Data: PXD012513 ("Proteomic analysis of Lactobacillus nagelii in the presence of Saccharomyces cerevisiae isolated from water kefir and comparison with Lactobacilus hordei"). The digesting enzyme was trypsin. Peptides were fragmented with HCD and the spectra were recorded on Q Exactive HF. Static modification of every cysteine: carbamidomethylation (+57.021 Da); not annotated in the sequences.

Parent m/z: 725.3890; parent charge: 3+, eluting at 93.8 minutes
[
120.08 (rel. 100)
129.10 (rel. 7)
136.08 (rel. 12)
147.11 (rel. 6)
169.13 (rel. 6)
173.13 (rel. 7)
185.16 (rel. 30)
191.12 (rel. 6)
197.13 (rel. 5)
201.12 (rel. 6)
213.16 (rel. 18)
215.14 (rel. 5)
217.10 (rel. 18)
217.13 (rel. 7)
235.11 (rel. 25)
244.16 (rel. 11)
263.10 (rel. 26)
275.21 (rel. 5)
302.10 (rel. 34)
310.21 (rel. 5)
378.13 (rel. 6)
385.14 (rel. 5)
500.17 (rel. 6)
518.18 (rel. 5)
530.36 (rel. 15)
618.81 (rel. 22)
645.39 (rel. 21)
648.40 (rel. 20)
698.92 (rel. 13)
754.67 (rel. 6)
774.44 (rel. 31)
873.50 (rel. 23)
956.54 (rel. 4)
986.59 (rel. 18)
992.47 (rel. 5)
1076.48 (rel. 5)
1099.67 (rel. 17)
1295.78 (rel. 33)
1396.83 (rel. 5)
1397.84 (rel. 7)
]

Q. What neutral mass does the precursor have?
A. It comes to 2173.145 Da, via (m/z − 1.00728) × 3.

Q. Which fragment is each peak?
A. Imm-F = 120.08, y12 = 1295.78, y7 = 774.44, internal-VL-CO = 185.16, b2 = 263.10, a2 = 235.11, y8 = 873.50, y6 = 645.39, y12^2 = 648.40, internal-VL = 213.16, y9 = 986.59, y10 = 1099.67, y5 = 530.36, y13^2 = 698.92, y13+i = 1397.84, y1-H2O = 129.10, y1 = 147.11, internal-PV-CO = 169.13, b3 = 378.13, y2 = 275.21, y13 = 1396.83, internal-IT = 215.14, internal-PVL = 310.21, internal-PV = 197.13, b5-H2O = 518.18, y18^2 = 956.54

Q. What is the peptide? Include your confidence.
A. FDDGTEITPVLLVEN[+0.9840]GVVKK
How sure: almost certain, 99%
Other contenders: none found

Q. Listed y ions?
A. y1, y2, y5, y6, y7, y8, y9, y10, y12, y13 and y18.

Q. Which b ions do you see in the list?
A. b2 and b3.

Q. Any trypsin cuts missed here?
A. The chain stayed uncut after K19, which makes 1.

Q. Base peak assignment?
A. At m/z 120.08 the ion is Imm-F, which denotes the immonium ion of phenylalanine.